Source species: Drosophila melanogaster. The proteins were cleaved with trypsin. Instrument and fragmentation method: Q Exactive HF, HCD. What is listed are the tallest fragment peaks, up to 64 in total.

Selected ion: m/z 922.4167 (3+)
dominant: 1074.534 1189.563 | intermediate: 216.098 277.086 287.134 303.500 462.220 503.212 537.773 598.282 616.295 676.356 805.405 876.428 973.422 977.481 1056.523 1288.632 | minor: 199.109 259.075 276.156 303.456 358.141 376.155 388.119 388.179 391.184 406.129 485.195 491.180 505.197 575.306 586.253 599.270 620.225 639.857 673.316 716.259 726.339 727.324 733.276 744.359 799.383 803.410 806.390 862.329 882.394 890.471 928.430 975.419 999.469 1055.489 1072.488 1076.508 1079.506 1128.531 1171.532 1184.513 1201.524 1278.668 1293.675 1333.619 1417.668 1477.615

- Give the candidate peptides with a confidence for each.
  TNATDIGANDVEM[Oxidation]EVDPTAETLADEK (99%)

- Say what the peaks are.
  y2 +EK at 276.156, y3 +D at 391.184, y4 +A at 462.220, y5 +L at 575.306, y6 +T at 676.356, y7 +E at 805.405, y8 +A at 876.428, y9 +T at 977.481, y10 +P at 1074.534, y10 2+ at 537.773, y11 +D at 1189.563, y12 +V at 1288.632, y13 +E at 1417.668, b2 +TN at 216.098, b3 +A at 287.134, b4 +T at 388.179, b5 +D at 503.212, b6 +I at 616.295, b7 +G at 673.316, b8 +A at 744.359, b10 +ND at 973.422, b11 +V at 1072.488, b12 +E at 1201.524, b14 +M[Oxidation]E at 1477.615, y10-H2O at 1056.523, y11-H2O at 1171.532, b5-H2O at 485.195, b6-H2O at 598.282, b6-NH3 at 599.270, b8-H2O at 726.339, b8-NH3 at 727.324, b12-NH3 at 1184.513, PT internal at 199.109, EM[Oxidation]-H2O internal at 259.075, EM[Oxidation] internal at 277.086, VEM[Oxidation]-H2O internal at 358.141, VEM[Oxidation] internal at 376.155, EM[Oxidation]E-H2O internal at 388.119, EM[Oxidation]E internal at 406.129, DVEM[Oxidation] internal at 491.180, VEM[Oxidation]E internal at 505.197

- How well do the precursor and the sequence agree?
  Against the calculated m/z of 922.4150, the error is +1.8 ppm.

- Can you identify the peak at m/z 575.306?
  What appears at m/z 575.306 is y5, namely the last 5 residues (LADEK), charge 1+.

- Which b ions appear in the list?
  b2, b3, b4, b5, b6, b7, b8, b10, b11, b12 and b14.

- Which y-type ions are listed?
  y2, y3, y4, y5, y6, y7, y8, y9, y10, y11, y12 and y13.